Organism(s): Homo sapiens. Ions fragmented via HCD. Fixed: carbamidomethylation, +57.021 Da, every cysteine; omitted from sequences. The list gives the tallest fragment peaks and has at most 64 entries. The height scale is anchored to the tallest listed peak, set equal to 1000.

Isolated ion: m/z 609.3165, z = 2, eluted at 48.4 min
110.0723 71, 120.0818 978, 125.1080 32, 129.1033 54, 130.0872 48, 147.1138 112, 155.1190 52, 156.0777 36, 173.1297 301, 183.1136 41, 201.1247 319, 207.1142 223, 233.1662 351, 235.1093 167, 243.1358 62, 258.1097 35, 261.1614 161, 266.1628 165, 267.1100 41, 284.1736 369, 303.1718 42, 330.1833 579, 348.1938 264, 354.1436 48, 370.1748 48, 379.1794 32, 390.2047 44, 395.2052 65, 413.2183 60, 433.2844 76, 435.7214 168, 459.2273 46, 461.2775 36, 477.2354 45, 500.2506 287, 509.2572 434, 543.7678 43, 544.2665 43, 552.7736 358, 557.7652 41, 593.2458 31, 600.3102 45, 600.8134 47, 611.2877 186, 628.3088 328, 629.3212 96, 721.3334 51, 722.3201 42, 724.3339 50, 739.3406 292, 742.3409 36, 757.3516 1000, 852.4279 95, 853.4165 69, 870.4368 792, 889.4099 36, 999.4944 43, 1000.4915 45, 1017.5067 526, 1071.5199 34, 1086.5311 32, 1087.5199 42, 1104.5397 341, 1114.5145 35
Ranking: {"LSFLEQSEHK": "99%"}
Modified residues: none
Chemical formula: C54H84N14O18
Calculated monoisotopic mass: 1216.6088 Da
Protein match: BRCA1-A complex subunit RAP80 (UIMC1, Q96RL1)
Location: 626-635
Neutral mass: 1216.618 Da
Matched peaks: y1 +K = 147.1138, y2 +H = 284.1736, y3 +E = 413.2183, y4 +S = 500.2506, y5 +Q = 628.3088, y6 +E = 757.3516, y6++ = 379.1794, y7 +L = 870.4368, y7++ = 435.7214, y8 +F = 1017.5067, y8++ = 509.2572, y9 +S = 1104.5397, y9++ = 552.7736, b2 +LS = 201.1247, b3 +F = 348.1938, b4 +L = 461.2775, b9 = 1071.5199, y1-H2O = 129.1033, y1-NH3 = 130.0872, y2-H2O = 266.1628, y3-H2O = 395.2052, y5-NH3 = 611.2877, y6-H2O = 739.3406, y6-H2O++ = 370.1748, y7-H2O = 852.4279, y7-NH3 = 853.4165, y8-H2O = 999.4944, y9-H2O = 1086.5311, y9-NH3 = 1087.5199, y9-H2O++ = 543.7678, b2-H2O = 183.1136, b3-H2O = 330.1833, a2 = 173.1297, a4 = 433.2844, precursor-H2O++ = 600.3102, SF-CO internal = 207.1142, FL-CO internal = 233.1662, SF internal = 235.1093, LE internal = 243.1358, EQ internal = 258.1097, FL internal = 261.1614, EH internal = 267.1100, SEH internal = 354.1436, FLE internal = 390.2047, SFLE internal = 477.2354, immonium H = 110.0723, immonium F = 120.0818, y9-H2O++ isotope = 544.2665, precursor-H2O++ isotope = 600.8134, y8-H2O isotope = 1000.4915